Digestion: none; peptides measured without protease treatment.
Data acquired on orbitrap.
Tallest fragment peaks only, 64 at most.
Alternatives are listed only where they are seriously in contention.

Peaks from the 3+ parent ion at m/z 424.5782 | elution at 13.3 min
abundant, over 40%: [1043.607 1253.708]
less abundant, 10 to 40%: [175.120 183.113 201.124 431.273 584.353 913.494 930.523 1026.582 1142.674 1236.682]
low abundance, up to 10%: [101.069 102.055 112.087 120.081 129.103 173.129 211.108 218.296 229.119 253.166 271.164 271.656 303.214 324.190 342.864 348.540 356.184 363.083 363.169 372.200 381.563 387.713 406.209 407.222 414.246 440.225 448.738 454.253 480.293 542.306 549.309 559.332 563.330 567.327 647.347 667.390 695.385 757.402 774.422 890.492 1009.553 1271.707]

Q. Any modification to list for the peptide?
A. No modifications to list.

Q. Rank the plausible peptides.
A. EVIRSQQQKR, 99%

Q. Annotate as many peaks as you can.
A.
  102.055 a1
  112.087 immonium R-NH3
  175.120 y1
  201.124 a2
  211.108 b2-H2O
  229.119 b2
  271.656 y4-NH3^2+
  303.214 y2
  324.190 b3-H2O
  348.540 y8^3+
  372.200 internal-RSQ
  381.563 y9^3+
  387.713 y6^2+
  414.246 y3-NH3
  431.273 y3
  480.293 b4-H2O
  542.306 y4-NH3
  549.309 b9^2+
  559.332 y4
  563.330 y9-NH3^2+
  567.327 b5-H2O
  695.385 b6-H2O
  757.402 y6-NH3
  774.422 y6
  913.494 y7-NH3
  930.523 y7
  1026.582 y8-NH3
  1043.607 y8
  1142.674 y9